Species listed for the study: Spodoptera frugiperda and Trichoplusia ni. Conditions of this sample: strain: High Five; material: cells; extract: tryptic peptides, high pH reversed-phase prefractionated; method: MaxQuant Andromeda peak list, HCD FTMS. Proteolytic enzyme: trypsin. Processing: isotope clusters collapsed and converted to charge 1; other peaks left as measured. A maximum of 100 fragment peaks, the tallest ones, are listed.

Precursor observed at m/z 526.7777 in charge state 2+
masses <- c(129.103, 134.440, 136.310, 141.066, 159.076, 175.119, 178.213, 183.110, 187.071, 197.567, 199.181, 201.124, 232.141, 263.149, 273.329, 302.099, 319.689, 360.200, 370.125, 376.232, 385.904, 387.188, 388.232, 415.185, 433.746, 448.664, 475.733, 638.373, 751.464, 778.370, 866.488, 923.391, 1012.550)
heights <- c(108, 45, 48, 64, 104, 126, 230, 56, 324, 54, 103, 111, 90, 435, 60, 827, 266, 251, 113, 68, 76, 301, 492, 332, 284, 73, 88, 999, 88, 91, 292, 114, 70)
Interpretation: GEDIIHAAAR (prob. 0.99)
Theoretical neutral mass: 1051.5411 Da; Error: -0.2 ppm; Bonds covered: 6 of 9; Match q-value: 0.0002; Source protein: Nudix hydrolase 8-like (LOC113492133, A0A7E5VAE3); Location: 165-174; Taxon: Trichoplusia ni; Neutral mass: 1051.541 Da; Residues the ladder does not order: G1-E2
Labelled peaks: 638.373 y6 | 302.099 b3 | 388.232 y4 | 263.149 y5 2+ | 415.185 b4 | 187.071 b2 | 387.188 a4 | 866.488 y8 | 433.746 y8 2+ | 319.689 y6 2+ | 175.119 y1 | 159.076 a2 | 751.464 y7 | 376.232 y7 2+